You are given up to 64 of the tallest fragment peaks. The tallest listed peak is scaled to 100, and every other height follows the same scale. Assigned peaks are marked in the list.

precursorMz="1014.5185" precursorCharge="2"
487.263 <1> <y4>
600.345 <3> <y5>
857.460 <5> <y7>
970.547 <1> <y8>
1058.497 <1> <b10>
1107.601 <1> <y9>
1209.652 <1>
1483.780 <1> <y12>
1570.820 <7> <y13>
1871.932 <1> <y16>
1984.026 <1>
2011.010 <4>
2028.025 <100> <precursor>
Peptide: GVSVDSQFTHLAWINTPR
Match confidence: 90%
Modified residues: none
Formula: C91H138N26O27
Precursor mass error: -0.0 ppm
Cleavages seen: 8 of 17
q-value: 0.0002
Protein match: Peroxiredoxin-2 (Prdx2, Q61171)
Location: 74-91
Organism: Mus musculus
Precursor neutral mass: 2027.022 Da
Termini: one end was not made by the enzyme
Residues the ladder does not order: G1-V2, S3-D5, Q7-T9, A12-W13, N15-R18

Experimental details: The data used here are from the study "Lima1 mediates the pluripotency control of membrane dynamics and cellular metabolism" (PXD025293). Species: Mus musculus. Sample details: treatment: proximity-dependent biotinylation of Lima1 interactors; extract: anti-biotin antibody enrichment of biotinylated peptides. Proteins were digested with trypsin. Spectrometer: timsTOF Pro. Peaks come from MaxQuant's processed lists, in which most multiply charged fragments are given as 1+.